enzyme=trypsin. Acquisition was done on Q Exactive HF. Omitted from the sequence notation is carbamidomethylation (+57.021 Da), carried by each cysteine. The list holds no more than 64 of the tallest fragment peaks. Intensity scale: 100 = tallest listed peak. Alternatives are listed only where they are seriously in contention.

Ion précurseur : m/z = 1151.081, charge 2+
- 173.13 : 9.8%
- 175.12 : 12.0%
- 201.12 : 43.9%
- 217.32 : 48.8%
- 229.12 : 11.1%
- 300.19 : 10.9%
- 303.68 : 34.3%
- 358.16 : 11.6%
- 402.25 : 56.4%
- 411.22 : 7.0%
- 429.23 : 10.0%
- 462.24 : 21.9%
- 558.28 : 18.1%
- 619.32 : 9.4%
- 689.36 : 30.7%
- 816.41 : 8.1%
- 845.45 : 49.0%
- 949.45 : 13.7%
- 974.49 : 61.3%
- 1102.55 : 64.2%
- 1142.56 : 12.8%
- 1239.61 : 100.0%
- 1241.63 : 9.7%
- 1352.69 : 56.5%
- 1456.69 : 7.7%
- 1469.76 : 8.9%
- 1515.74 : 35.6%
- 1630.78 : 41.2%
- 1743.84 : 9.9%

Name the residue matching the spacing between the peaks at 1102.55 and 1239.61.
The residue mass of histidine (H) is 137.06, which matches the gap of 137.06.

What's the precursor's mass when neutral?
Applying (m/z − 1.00728) × 2 yields 2300.147 Da.

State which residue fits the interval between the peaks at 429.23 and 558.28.
The residue matching the gap of 129.05 is glutamate (E), residue mass 129.04.

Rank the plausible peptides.
SLVEELDYLHQEGVATDNLR
Probability correct: 90%

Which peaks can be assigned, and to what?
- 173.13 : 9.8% a2+
- 175.12 : 12.0% y1+
- 201.12 : 43.9% b2+
- 217.32 : 48.8% ?
- 229.12 : 11.1% int(VE)
- 300.19 : 10.9% b3+
- 303.68 : 34.3% ?
- 358.16 : 11.6% int(VEE)
- 402.25 : 56.4% y3+
- 411.22 : 7.0% b4-H2O+
- 429.23 : 10.0% b4+
- 462.24 : 21.9% ?
- 558.28 : 18.1% b5+
- 619.32 : 9.4% ?
- 689.36 : 30.7% y6+
- 816.41 : 8.1% ?
- 845.45 : 49.0% y8+
- 949.45 : 13.7% b8+
- 974.49 : 61.3% y9+
- 1102.55 : 64.2% y10+
- 1142.56 : 12.8% prec-NH3++
- 1239.61 : 100.0% y11+
- 1241.63 : 9.7% ?
- 1352.69 : 56.5% y12+
- 1456.69 : 7.7% b12+
- 1469.76 : 8.9% ?
- 1515.74 : 35.6% y13+
- 1630.78 : 41.2% y14+
- 1743.84 : 9.9% ?

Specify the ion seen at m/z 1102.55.
The peak at m/z 1102.55 is assigned to y10+, which represents the last 10 residues (QEGVATDNLR), charge 1+.